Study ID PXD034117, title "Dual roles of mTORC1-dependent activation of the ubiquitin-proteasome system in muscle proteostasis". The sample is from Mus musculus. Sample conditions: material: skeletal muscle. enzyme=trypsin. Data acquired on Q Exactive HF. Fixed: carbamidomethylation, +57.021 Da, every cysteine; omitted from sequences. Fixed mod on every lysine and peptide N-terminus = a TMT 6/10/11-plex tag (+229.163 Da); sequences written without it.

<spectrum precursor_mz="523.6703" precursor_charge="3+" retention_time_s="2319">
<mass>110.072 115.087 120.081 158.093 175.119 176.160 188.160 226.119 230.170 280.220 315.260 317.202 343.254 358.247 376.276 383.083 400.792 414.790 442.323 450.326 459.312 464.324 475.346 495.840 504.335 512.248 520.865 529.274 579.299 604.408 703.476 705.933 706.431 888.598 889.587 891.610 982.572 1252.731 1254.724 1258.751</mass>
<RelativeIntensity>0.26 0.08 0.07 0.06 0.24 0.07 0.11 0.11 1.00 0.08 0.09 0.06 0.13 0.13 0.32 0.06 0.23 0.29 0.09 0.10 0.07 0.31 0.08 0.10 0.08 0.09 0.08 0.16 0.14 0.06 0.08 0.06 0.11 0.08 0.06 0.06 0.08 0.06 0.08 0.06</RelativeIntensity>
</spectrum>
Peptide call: KAGLVIPQER [0.99]
Mods: only the fixed ones
Explained intensity: 44%
From protein: Large ribosomal subunit protein mL45 (Mrpl45, Q9D0Q7)
Taxon: Mus musculus
Observed mass: 1567.989 Da
Order not fixed by the main ion series: A2-G3, P7-E9
Annotated peaks:
* 158.093 = y1-NH3
* 175.119 = y1
* 230.170 = intact tag
* 358.247 = b3²⁺
* 414.790 = b4²⁺
* 464.324 = b5²⁺
* 512.248 = y4-NH3
* 520.865 = b6²⁺
* 529.274 = y4
* 982.572 = y9